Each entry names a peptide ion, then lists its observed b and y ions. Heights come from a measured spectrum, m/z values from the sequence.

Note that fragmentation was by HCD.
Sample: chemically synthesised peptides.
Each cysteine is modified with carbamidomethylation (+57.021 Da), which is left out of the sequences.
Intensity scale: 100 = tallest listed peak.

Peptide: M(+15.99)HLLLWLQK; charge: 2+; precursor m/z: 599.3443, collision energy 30
147.113=39 <y1>, 275.171=36 <y2>, 285.102=90 <b2>, 388.255=39 <y3>, 398.186=75 <b3>, 405.720=4 <b6²⁺>, 511.270=38 <b4>, 525.827=37 <y8²⁺>
574.335=45 <y4>, 624.354=50 <b5>, 687.419=43 <y5>, 800.503=81 <y6>, 810.433=55 <b6>, 913.587=100 <y7>, 923.517=29 <b7>, 1050.646=14 <y8>
1051.576=11 <b8>

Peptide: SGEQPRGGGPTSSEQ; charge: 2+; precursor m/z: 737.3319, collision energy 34
145.061=12 <b2>, 147.076=100 <y1>, 274.103=26 <b3>, 276.119=13 <y2>, 363.151=6 <y3>, 402.162=13 <b4>, 413.694=2 <b9²⁺>, 450.183=6 <y4>
462.220=3 <b10²⁺>, 512.744=8 <b11²⁺>, 536.755=1 <y11²⁺>, 556.260=3 <b12²⁺>, 599.776=3 <b13²⁺>, 648.284=5 <y6>, 655.316=10 <b6>, 664.297=3 <b14²⁺>
705.305=3 <y7>, 712.337=4 <b7>, 769.359=7 <b8>, 826.380=25 <b9>, 923.433=2 <b10>, 975.449=2 <y10>, 1024.481=27 <b11>, 1072.502=50 <y11>
1111.513=26 <b12>, 1198.545=21 <b13>, 1200.560=5 <y12>, 1327.587=38 <b14>

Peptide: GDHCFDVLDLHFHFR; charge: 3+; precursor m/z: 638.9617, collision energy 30
175.119=81 <y1>, 310.115=24 <b3>, 322.187=26 <y2>, 372.190=66 <y5²⁺>, 428.732=69 <y6²⁺>, 459.246=39 <y3>, 470.145=14 <b4>, 486.246=15 <y7²⁺>
542.788=16 <y8²⁺>, 592.322=23 <y9²⁺>, 606.315=100 <y4>, 649.836=13 <y10²⁺>, 723.370=45 <y11²⁺>, 732.241=12 <b6>, 743.374=43 <y5>, 803.385=40 <y12²⁺>
831.309=16 <b7>, 856.458=20 <y6>, 971.485=19 <y7>, 1059.420=26 <b9>

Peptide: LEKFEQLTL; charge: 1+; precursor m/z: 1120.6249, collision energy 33
233.150=25 <y2>, 243.134=28 <b2>, 371.229=35 <b3>, 518.297=100 <b4>, 647.340=51 <b5>, 775.398=67 <b6>, 878.498=31 <y7>, 888.483=38 <b7>

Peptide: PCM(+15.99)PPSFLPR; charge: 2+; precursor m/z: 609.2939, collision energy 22
175.119=7 <y1>, 258.091=36 <b2>, 272.172=10 <y2>, 385.256=2 <y3>, 405.126=58 <b3>, 407.235=3 <y7²⁺>, 480.752=14 <y8²⁺>, 502.179=2 <b4>
560.768=26 <y9²⁺>, 716.409=7 <y6>, 813.462=100 <y7>, 946.416=4 <b8>, 960.497=36 <y8>, 1120.528=4 <y9>

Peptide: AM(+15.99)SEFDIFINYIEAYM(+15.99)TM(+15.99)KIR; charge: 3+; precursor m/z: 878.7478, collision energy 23
175.119=5 <y1>, 219.080=45 <b2>, 288.203=2 <y2>, 306.112=12 <b3>, 435.154=13 <b4>, 523.262=2 <y8²⁺>, 563.333=1 <y4>, 582.223=5 <b5>
587.783=1 <y9²⁺>, 644.325=2 <y10²⁺>, 697.250=5 <b6>, 725.857=2 <y11²⁺>, 782.879=10 <y12²⁺>, 810.334=5 <b7>, 811.416=3 <y6>, 839.421=17 <y13²⁺>
912.955=43 <y14²⁺>, 969.497=23 <y15²⁺>, 974.480=3 <y7>, 1027.010=40 <y16²⁺>, 1045.517=4 <y8>, 1100.544=55 <y17²⁺>, 1165.066=17 <y18²⁺>, 1174.559=7 <y9>
1208.582=100 <y19²⁺>, 1287.644=4 <y10>, 1450.707=2 <y11>, 1564.750=3 <y12>